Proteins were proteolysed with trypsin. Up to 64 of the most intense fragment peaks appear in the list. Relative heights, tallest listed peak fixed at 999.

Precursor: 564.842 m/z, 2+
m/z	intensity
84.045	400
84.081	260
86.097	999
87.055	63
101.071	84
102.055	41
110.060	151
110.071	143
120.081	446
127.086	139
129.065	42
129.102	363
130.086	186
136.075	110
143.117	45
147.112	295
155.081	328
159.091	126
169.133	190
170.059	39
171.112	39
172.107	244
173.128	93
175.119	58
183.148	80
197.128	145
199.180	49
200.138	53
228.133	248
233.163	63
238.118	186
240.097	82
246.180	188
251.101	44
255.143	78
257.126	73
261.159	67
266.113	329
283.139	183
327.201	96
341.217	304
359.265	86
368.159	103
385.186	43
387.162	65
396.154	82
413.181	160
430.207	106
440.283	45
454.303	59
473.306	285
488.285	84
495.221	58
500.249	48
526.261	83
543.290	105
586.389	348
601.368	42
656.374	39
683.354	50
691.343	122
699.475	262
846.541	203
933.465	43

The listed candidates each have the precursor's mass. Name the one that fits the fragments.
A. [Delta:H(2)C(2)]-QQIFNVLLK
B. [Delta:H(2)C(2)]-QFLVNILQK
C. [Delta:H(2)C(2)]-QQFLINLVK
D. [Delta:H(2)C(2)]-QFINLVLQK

It is C, [Delta:H(2)C(2)]-QQFLINLVK. b and y ions matched in the spectrum: 6 for A, 2 for B, 12 for C and 2 for D.

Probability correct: 85%
Peak identities:
mz,ion
84.045,Imm-Q-NH3
84.081,Imm-K-NH3
86.097,Imm-L/I
87.055,Imm-N
101.071,Imm-Q
120.081,Imm-F
127.086,a1
129.102,y1-H2O
130.086,y1-NH3
147.112,y1
155.081,b1
200.138,IN-CO internal
228.133,IN internal
233.163,FL-CO internal
246.180,y2
255.143,a2
261.159,FL internal
266.113,b2-NH3
283.139,b2
327.201,NLV internal
341.217,LIN internal
359.265,y3
413.181,b3-NH3
430.207,b3
440.283,INLV internal
454.303,LINL internal
473.306,y4
488.285,FLIN internal
526.261,b4-NH3
543.290,b4
586.389,y5
656.374,b5
699.475,y6
846.541,y7